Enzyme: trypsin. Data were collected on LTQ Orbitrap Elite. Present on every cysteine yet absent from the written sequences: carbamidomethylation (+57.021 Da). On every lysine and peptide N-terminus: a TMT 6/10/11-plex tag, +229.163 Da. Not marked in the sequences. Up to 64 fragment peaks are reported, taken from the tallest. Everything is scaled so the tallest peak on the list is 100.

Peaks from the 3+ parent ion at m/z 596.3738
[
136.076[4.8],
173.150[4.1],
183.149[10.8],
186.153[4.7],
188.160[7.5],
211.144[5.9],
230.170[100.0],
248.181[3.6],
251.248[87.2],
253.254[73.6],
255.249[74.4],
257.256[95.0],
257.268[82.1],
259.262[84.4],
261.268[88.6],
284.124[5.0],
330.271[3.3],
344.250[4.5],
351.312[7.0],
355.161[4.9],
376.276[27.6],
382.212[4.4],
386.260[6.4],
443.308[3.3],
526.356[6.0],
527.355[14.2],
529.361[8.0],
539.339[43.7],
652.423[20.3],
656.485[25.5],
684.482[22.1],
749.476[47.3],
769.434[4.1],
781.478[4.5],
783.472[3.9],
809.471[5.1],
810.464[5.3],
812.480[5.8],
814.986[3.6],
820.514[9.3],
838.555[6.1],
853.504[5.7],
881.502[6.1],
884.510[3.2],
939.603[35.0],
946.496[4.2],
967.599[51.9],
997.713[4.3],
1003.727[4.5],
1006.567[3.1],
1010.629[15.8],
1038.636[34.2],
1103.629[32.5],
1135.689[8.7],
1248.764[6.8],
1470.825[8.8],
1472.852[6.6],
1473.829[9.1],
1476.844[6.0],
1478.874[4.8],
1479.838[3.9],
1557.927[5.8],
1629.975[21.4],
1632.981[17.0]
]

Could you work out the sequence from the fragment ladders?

Precursor (3+) at m/z 596.3738: neutral mass 1786.100 Da.

y fragments, read from the C-terminus, starting with one water and one proton (19.018):
y1 376.276: +357.258 = K(+229.16)
y2 539.339: +163.063 = Y
y3 652.423: +113.084 = L/I
y4 749.476: +97.053 = P
y5 820.514: +71.038 = A
y? 1103.629: +283.115 = a gap (could be P + W, in either order)
Last y ion to whole peptide (MH+): 683.48 = a gap (could be K(+229.16) + P, after taking off the terminal +229.16, in either order)

b ladder as read from the N-terminus, with a proton (1.007) as the base:
b2 684.482: +683.475 = a gap (could be K(+229.16) + P, after taking off the terminal +229.16, in either order)
b4 838.555: +154.073 = a gap (could be G + P, in either order)
b5 967.599: +129.044 = E
b6 1038.636: +71.037 = A
b7 1135.689: +97.053 = P
b8 1248.764: +113.075 = L/I
Remaining mass between the last b ion and MH+ - H2O: 520.33 = a gap (could be K(+229.16) + Y, in either order)

From these steps alone: {683.475}{154.073}EAPLYK. L = Leu or Ile.

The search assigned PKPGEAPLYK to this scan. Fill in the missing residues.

[+229.1629]-PK[+229.1629] accounts for the 683.475 gap (calc. 683.474).
PG accounts for the 154.073 gap (calc. 154.074).
The whole peptide comes to 1786.096 Da, against 1786.100 measured.

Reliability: almost certain, 99%
Explained peaks:
Y immonium	136.08
cleaved tag	230.17
internal PGE	284.12
internal PGEA	355.16
y1	376.28
y2	539.34
y3	652.42
a2	656.49
b2	684.48
y4	749.48
y5	820.51
b4	838.56
a5	939.60
b5	967.60
b6	1038.64
y8	1103.63
b7	1135.69
b8	1248.76